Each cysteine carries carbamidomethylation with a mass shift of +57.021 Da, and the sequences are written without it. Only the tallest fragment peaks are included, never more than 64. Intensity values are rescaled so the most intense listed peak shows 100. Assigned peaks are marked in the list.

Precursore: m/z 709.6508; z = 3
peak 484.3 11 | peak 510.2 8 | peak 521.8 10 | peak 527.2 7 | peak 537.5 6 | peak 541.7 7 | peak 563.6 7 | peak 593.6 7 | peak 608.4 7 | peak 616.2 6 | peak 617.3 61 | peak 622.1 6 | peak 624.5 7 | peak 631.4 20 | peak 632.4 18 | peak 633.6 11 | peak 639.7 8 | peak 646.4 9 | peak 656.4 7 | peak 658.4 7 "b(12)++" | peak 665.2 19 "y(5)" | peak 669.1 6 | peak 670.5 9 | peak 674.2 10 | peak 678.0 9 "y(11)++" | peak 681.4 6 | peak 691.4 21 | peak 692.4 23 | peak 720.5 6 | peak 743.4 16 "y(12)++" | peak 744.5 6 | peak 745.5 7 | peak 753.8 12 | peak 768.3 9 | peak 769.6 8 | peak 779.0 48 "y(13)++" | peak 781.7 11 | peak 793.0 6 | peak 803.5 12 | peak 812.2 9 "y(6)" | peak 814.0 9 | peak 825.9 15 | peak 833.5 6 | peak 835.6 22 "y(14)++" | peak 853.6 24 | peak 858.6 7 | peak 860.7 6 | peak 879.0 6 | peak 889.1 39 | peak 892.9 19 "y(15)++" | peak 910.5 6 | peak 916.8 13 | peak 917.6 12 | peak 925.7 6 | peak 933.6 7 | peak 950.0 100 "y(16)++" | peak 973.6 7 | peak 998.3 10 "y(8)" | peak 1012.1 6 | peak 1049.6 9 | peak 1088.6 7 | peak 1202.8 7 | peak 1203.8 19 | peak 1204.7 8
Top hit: DINDIAMDLKDAFDENCK
Assignment confidence: confident
Chemical formula: C88H139N23O34S2
Explained intensity: 30%
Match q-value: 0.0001
Protein match: Bacilliredoxin SAV1428 (SAV1428, Q99U60)
Position in protein: 128-145
Observed mass: 2125.931 Da
Residues the ladder does not order: D1-I2, D8-K10, D11-A12, D14-K18

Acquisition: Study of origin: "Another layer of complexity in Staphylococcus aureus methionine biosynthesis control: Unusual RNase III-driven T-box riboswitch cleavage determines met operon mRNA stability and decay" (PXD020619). The sample comes from Staphylococcus aureus subsp. aureus str. Newman. Proteins were subjected to digestion with trypsin. Fragmentation was carried out by CID. Fragment tolerance: 0.5 m/z.